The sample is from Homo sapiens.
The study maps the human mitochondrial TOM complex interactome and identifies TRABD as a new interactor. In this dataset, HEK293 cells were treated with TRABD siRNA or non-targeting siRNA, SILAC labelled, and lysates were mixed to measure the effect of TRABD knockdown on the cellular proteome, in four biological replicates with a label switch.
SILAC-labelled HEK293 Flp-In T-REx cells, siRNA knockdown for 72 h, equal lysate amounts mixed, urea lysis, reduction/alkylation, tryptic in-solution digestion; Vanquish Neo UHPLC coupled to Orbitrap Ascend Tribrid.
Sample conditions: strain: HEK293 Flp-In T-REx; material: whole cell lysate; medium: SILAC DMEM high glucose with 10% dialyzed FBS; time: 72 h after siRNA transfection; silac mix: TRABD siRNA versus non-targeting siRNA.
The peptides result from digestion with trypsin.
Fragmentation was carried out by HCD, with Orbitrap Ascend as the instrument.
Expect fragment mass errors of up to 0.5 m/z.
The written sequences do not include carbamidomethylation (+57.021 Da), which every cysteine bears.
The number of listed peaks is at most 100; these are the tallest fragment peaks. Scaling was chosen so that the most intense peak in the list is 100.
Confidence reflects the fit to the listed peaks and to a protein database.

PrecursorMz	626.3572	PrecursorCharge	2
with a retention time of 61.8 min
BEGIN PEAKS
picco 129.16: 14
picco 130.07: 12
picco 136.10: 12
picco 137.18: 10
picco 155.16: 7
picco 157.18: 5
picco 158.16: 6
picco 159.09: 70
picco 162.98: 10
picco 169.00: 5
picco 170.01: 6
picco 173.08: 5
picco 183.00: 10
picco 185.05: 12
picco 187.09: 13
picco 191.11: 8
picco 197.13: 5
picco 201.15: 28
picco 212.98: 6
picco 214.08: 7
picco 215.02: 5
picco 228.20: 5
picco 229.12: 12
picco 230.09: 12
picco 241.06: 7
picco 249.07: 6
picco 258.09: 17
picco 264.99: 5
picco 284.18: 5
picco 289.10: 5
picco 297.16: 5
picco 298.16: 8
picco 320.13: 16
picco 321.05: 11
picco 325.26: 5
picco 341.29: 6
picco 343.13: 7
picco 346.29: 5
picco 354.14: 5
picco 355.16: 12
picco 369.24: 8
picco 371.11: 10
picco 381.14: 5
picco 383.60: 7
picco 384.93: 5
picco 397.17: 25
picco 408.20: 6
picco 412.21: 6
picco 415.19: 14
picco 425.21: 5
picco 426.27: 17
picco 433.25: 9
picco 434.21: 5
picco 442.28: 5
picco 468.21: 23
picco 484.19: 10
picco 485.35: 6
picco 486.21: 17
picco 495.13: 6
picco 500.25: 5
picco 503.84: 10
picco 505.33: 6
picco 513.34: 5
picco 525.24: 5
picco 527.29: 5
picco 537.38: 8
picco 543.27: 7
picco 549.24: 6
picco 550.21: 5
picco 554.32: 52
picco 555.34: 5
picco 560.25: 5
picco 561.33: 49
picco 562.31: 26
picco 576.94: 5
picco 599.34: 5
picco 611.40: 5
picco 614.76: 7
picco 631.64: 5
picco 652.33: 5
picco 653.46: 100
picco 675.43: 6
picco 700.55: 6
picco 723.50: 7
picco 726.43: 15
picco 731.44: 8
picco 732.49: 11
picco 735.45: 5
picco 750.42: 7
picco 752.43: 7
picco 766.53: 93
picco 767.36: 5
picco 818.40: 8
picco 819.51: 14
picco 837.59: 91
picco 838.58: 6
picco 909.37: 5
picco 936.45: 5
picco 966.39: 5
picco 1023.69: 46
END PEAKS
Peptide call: EVWALVQAGIR(+10)
ID confidence: 99%
Modifications: a heavy SILAC label on R11
Calculated mass: 1250.7011 Da
Precursor error: -1.0 ppm
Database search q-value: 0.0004
Protein match: Fatty acid synthase (FASN, P49327)
Organism: Homo sapiens
Precursor neutral mass: 1250.700 Da
Order not fixed by the main ion series: E1-V2
Peak labels: 159.09 (immonium W), 185.05 (y1), 201.15 (a2), 229.12 (b2), 298.16 (y2), 355.16 (y3), 397.17 (b3-H2O), 415.19 (b3), 426.27 (y4), 468.21 (b4-H2O), 486.21 (b4), 554.32 (y5), 555.34 (y5 13C), 599.34 (b5), 653.46 (y6), 766.53 (y7), 767.36 (y7 13C), 819.51 (y8-H2O), 837.59 (y8), 838.58 (y8 13C), 936.45 (b9-H2O), 1023.69 (y9)